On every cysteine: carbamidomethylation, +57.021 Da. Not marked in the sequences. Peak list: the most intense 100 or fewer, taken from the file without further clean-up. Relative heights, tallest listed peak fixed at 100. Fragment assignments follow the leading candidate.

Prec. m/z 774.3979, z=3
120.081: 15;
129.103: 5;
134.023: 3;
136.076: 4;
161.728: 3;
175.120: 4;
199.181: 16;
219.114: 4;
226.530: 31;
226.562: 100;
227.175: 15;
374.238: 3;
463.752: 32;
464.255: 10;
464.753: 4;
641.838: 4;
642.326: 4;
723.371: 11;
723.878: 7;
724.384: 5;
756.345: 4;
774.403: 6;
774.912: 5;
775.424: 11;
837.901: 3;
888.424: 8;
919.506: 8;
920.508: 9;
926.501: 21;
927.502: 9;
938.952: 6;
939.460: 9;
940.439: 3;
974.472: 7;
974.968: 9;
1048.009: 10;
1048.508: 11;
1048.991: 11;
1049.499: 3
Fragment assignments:
175.120 → y1 +R
926.501 → y8
463.752 → y8++
641.838 → y12++
723.371 → y13++ +Y
837.901 → y15++ +ND
888.424 → y16++ +T
938.952 → y17++ +T
974.472 → y18++ +A
1048.009 → y19++ +F
227.175 → b2 +IL
374.238 → b3 +F
199.181 → a2
219.114 → internal-FA
120.081 → immonium F
136.076 → immonium Y
464.255 → y8++ iso1
464.753 → y8++ iso2
723.878 → y13++ iso1
724.384 → y13++ iso2
927.502 → y8 iso1
939.460 → y17++ iso1
974.968 → y18++ iso1
1048.508 → y19++ iso1
Candidates: {"ILFATTNDYGALDPALCRPGR": "75%", "LLFATTNDYGALDPALCRPGR": "15%"}
Precursor neutral mass: 2320.172 Da

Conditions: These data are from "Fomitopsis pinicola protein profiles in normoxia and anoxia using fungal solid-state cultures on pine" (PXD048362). The sample was sourced from Fomitopsis pinicola. Proteolysis: trypsin. The measurements were made on Orbitrap Exploris 480.